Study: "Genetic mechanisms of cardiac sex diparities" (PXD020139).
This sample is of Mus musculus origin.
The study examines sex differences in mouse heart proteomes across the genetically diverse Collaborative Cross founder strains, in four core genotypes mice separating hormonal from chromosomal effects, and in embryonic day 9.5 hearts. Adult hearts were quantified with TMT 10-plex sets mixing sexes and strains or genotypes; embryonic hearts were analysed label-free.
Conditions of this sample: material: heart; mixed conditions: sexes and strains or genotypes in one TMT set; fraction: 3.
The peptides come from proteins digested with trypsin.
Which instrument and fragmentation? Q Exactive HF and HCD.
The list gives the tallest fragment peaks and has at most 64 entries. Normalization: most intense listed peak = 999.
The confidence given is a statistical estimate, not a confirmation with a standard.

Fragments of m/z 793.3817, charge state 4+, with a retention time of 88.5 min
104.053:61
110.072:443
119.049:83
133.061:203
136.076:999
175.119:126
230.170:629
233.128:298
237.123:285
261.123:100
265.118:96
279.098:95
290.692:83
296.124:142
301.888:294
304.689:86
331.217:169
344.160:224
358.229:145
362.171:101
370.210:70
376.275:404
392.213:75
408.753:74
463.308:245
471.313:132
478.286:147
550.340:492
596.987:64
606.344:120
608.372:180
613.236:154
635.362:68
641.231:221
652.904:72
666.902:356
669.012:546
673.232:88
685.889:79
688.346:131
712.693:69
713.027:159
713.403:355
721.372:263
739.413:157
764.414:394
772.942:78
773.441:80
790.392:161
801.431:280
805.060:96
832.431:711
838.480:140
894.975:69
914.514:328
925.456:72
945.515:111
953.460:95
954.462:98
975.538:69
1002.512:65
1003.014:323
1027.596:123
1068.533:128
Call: (tmt)-QIHMVHK(tmt)PDEDTDMYNTPYTYN
Probability: 99%
Calculated mass: 3169.4891 Da; Error: +2.7 ppm; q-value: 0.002; Neutral mass: 3169.498 Da
Peak labels: Imm-M (104.053); Imm-H (110.072); y1+ (133.061); Imm-Y (136.076); whole tag (230.170); int PY-CO (233.128); int YT-CO (237.123); int PY (261.123); int YT (265.118); y2-NH3+ (279.098); y2+ (296.124); b3++ (304.689); int TPY-H2O (344.160); b1+ (358.229); int TPY (362.171); b4++ (370.210); b2+ (471.313); b11+++ (596.987); b3+ (608.372); b7++ (666.902); b13+++ (669.012); int PDEDTD (673.232); b14+++ (712.693); b14+++ isotope (713.027); b4+ (739.413); b9++ (772.942); b9++ isotope (773.441); b16+++ (805.060); b5+ (838.480); b11++ (894.975); b19+++ (925.456); b6+ (975.538); b13++ (1003.014); b14++ (1068.533)